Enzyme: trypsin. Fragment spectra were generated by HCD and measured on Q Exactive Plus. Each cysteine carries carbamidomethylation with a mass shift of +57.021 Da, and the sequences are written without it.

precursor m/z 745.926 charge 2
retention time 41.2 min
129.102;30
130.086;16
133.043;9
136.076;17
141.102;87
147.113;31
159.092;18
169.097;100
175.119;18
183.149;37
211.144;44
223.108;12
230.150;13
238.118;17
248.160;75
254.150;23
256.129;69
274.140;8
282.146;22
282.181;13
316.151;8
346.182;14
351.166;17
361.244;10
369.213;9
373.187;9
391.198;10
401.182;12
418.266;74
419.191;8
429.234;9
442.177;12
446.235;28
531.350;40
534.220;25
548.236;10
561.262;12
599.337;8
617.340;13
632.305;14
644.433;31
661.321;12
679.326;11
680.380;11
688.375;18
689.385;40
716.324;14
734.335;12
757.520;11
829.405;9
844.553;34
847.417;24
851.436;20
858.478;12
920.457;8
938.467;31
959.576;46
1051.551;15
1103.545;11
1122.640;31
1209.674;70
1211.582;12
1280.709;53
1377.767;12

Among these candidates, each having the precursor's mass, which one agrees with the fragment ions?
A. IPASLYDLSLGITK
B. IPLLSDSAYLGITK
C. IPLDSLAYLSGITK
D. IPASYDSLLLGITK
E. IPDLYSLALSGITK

Option D. Matched b and y ions: 13 for A, 9 for B, 8 for C, 19 for D and 8 for E.

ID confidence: confident, 99%
Peak identities: y1 = 147.113; y2 = 248.160; y3 = 361.244; y4 = 418.266; y5 = 531.350; y6 = 644.433; y7 = 757.520; y8 = 844.553; y9 = 959.576; y10 = 1122.640; y11 = 1209.674; y12 = 1280.709; y13 = 1377.767; y13++ = 689.385; b2 = 211.144; b3 = 282.181; b4 = 369.213; b7 = 734.335; b8 = 847.417; y1-H2O = 129.102; y1-NH3 = 130.086; y2-H2O = 230.150; y13-H2O++ = 680.380; b7-H2O = 716.324; b8-H2O = 829.405; a2 = 183.149; int PA-CO = 141.102; int PA = 169.097; int PAS-H2O = 238.118; int PAS = 256.129; int DSL = 316.151; int PASY = 419.191; int DSLL = 429.234; int PASYD = 534.220; Y immonium = 136.076